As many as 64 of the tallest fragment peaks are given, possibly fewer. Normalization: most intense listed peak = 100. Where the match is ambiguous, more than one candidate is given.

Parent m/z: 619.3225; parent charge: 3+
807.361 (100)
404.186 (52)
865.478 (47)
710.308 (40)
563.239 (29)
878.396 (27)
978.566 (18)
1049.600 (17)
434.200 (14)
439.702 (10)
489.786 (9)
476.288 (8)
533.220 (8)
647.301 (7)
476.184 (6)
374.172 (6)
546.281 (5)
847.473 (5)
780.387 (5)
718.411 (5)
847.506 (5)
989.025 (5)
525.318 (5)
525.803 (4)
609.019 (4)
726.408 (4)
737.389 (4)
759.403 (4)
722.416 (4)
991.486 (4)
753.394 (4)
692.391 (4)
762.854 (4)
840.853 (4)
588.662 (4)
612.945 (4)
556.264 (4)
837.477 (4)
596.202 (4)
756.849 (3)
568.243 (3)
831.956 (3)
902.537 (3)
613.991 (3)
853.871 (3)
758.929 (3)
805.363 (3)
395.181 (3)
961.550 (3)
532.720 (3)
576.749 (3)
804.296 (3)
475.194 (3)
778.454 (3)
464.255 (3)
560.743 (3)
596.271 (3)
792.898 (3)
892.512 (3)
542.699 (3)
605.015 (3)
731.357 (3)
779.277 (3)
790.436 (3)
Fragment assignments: 434.200 [y4], 563.239 [y5], 710.308 [y6], 807.361 [y7], 404.186 [y7++], 878.396 [y8], 439.702 [y8++], 991.486 [y9], 718.411 [b6], 865.478 [b7], 978.566 [b8], 489.786 [b8++], 1049.600 [b9], 395.181 [y7-H2O++], 847.473 [b7-H2O], 374.172 [int(PFE)]
ID: IKIEFSFIAPFEGSDR
Confidence: strong
Formula: C87H130N20O25; Theoretical neutral mass: 1854.9516 Da; Mass error: -3.2 ppm; Share of listed intensity explained: 68%; Neutral mass: 1854.946 Da; Residues whose order the peaks leave open: I1-S6, G13-R16

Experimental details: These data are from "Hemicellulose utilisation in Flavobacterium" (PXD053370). Source species: Flavobacterium sp. F52. Sample details: material: whole cells; medium: minimal A medium with glucose. The sample was digested using trypsin. Instrument used: Orbitrap Fusion.